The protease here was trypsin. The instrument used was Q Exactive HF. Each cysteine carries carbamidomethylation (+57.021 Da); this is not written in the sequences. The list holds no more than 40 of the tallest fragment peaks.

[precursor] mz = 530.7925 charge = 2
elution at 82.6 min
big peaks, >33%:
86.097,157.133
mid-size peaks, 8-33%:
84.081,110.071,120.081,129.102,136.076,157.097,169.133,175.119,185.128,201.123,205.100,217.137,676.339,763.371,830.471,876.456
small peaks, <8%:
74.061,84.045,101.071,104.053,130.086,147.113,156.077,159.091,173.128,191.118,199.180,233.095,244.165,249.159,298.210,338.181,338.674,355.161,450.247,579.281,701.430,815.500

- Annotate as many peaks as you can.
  [(175.12, "y1 +R"), (450.25, "y3 +QF"), (579.28, "y4 +E"), (676.34, "y5 +P"), (338.67, "y5^2+"), (763.37, "y6 +S"), (876.46, "y7 +L"), (185.13, "b2 +AI"), (298.21, "b3 +L"), (157.13, "a2"), (173.13, "internal-LS-CO"), (201.12, "internal-LS"), (355.16, "internal-PEQ"), (84.05, "imm E-H2O"), (86.10, "imm L/I"), (101.07, "imm Q"), (120.08, "imm F")]

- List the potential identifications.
  AILSPEQFR
Chance of being right: 99%

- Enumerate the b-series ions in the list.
  b2 and b3.

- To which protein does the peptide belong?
  Peptide-methionine (R)-S-oxide reductase (LOC100784622, I1ME37), residues 84 to 92; the same sequence is also encoded elsewhere (other genes: 1).